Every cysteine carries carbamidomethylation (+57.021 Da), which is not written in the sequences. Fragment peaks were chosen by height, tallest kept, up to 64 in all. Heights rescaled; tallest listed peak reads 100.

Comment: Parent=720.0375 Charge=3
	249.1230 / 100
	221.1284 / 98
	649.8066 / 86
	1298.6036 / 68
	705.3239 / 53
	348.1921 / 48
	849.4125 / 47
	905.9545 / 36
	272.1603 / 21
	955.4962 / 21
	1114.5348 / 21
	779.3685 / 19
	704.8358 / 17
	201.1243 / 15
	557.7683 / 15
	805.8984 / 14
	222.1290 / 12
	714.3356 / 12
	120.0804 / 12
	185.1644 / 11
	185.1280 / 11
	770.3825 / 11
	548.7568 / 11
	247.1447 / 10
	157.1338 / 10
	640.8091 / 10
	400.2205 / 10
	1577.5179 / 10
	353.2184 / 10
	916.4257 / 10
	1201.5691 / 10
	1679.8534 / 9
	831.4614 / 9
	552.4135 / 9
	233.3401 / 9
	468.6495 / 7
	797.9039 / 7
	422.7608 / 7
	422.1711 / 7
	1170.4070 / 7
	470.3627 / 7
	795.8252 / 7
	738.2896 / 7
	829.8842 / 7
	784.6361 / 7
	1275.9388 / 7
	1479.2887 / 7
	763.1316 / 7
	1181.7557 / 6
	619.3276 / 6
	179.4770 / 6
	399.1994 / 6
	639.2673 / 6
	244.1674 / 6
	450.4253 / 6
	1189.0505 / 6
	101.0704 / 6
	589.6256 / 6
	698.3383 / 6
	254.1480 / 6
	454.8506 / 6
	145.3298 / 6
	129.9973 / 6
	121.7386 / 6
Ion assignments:
y7: 779.37
y8: 916.43
y10: 1114.53
y10(2+): 557.77
y11: 1201.57
y12: 1298.60
y12(2+): 649.81
y14(2+): 770.38
y15(2+): 805.90
y16(2+): 849.41
y17(2+): 905.95
y18(2+): 955.50
b2: 249.12
b3: 348.19
y10-H2O(2+): 548.76
y12-H2O(2+): 640.81
y13-H2O(2+): 704.84
y13-NH3(2+): 705.32
a2: 221.13
AL-CO internal: 157.13
AL internal: 185.13
LS internal: 201.12
FV internal: 247.14
LSA-H2O internal: 254.15
LSA internal: 272.16
SALQ internal: 400.22
Imm-Q: 101.07
Imm-F: 120.08
a2+i: 222.13
Candidate: TFVLSALQPSPTHSSSNTQR
How sure: 99%
Bonds covered: 10 of 19; Protein: Inter-alpha-trypsin inhibitor heavy chain H1 (ITIH1, P19827); Organism: Homo sapiens; Neutral mass: 2157.091 Da; Residues the ladder does not order: T1-F2, L7-Q8, P11-T12, S14-R20

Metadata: Organism: Homo sapiens. The peptides come from proteins digested with trypsin. The peptide ions were fragmented by HCD.